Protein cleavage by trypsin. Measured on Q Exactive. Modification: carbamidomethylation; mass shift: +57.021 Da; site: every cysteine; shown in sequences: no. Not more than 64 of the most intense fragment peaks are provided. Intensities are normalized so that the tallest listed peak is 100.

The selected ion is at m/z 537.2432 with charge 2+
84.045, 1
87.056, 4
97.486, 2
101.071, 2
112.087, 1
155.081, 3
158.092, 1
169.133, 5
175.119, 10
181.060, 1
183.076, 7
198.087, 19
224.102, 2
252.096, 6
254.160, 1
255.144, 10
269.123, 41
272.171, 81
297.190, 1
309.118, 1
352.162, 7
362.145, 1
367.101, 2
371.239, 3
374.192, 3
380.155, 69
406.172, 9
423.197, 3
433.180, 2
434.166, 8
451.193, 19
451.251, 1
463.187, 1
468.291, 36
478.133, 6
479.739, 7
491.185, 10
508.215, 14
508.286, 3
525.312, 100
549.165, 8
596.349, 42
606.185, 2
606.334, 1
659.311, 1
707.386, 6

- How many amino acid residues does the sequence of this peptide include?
  10 residues in total.

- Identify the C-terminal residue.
  That is arginine (R).

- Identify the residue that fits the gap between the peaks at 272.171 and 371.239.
  The residue matching the gap of 99.068 is valine (V), residue mass 99.068.

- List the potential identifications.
  (-17.03)-QAS(+79.97)QAGPVPR
Probability correct: 0.99

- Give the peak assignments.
  525.312 y5
272.171 y2
380.155 b4-H3PO4
596.349 y6
468.291 y4
451.193 b5-H3PO4
508.215 b6-H3PO4
255.144 y2-NH3
175.119 y1
549.165 b5
183.076 b2
252.096 b3-H3PO4
478.133 b4
707.386 y7-NH3
371.239 y3
155.081 a2
508.286 y5-NH3
367.101 internal-AS(+79.97)Q
606.185 b6
101.071 imm. Q
254.160 y2-H2O
158.092 y1-NH3
84.045 a1
112.087 imm. R-NH3

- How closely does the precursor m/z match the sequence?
  The calculated value is m/z 537.2424, and the resulting error is +1.5 ppm.